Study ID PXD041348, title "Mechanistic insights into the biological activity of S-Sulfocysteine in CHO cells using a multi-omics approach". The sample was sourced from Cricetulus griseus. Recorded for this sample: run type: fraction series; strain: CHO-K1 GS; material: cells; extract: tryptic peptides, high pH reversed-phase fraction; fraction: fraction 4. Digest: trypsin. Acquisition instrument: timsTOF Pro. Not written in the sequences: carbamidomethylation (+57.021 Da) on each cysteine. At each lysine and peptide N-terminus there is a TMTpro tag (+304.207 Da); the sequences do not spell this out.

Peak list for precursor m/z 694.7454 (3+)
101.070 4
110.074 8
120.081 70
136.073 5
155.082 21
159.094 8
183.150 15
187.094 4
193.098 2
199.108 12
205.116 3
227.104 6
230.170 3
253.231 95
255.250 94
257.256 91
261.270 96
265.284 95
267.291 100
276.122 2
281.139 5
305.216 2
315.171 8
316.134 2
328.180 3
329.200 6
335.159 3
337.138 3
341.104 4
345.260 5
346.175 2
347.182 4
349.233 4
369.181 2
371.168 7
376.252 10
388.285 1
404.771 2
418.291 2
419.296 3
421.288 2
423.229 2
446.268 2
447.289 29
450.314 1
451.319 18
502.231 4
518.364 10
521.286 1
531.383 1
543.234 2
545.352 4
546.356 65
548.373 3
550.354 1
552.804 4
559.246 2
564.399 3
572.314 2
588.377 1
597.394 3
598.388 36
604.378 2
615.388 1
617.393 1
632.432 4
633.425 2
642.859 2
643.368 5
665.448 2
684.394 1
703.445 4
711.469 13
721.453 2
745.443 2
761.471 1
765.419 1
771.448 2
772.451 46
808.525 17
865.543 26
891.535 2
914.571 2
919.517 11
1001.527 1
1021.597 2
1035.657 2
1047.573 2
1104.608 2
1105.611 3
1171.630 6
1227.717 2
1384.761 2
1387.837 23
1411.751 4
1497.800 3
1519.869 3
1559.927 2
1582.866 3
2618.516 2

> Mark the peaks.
[(451.32, "y(1)"), (598.39, "y(2)"), (711.47, "y(3)"), (808.53, "y(4)"), (404.77, "y(4)²⁺"), (865.54, "y(5)"), (1035.66, "y(7)"), (376.25, "b(1)"), (447.29, "b(2)"), (546.36, "b(3)"), (772.45, "b(5)"), (919.52, "b(6)"), (1047.57, "b(7)"), (1104.61, "b(8)"), (1519.87, "y(11)-NH3"), (419.30, "a(2)"), (518.36, "a(3)"), (502.23, "internal-PEFQ"), (101.07, "immonium Q"), (120.08, "immonium F"), (305.22, "cleaved tag")]

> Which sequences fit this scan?
AAVPEFQGLGPLFK, very high